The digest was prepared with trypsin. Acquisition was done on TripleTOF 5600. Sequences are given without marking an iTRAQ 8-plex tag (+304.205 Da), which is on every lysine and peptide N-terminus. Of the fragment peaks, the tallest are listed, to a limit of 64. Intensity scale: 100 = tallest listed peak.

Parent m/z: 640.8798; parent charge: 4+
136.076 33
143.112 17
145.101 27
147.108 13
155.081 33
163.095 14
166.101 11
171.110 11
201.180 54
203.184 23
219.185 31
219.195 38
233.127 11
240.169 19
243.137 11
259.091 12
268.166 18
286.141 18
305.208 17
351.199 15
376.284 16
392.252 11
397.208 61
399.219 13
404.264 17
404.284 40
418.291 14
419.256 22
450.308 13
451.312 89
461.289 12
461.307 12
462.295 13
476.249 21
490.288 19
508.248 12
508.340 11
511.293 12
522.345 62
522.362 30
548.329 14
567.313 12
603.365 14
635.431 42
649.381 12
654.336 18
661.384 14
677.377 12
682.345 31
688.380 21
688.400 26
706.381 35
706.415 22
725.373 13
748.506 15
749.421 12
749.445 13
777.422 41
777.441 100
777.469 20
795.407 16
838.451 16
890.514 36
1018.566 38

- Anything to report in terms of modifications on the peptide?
  No modifications to list.

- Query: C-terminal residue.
  Lysine, K.

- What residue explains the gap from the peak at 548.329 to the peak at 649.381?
  The interval measures 101.052 and matches threonine (T), residue mass 101.048.

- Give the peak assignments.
  777.441 b6
451.312 y1
397.208 int PGIE
635.431 y3
404.284 b1
1018.566 b8
890.514 b7
522.362 y2
688.400 b5-H2O
706.415 b5
268.166 int PGI
286.141 int IGD
376.284 a1
548.329 b3
749.445 a6
649.381 b4
567.313 int PGIEIG
461.307 b2

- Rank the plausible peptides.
  VGSTGAIQPGIEIGDLIIAK, 99%

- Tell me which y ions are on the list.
  y1, y2 and y3.

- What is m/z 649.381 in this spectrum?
  m/z 649.381 = b4; the first 4 residues (VGST), charge 1+.

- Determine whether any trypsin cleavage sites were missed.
  No missed sites.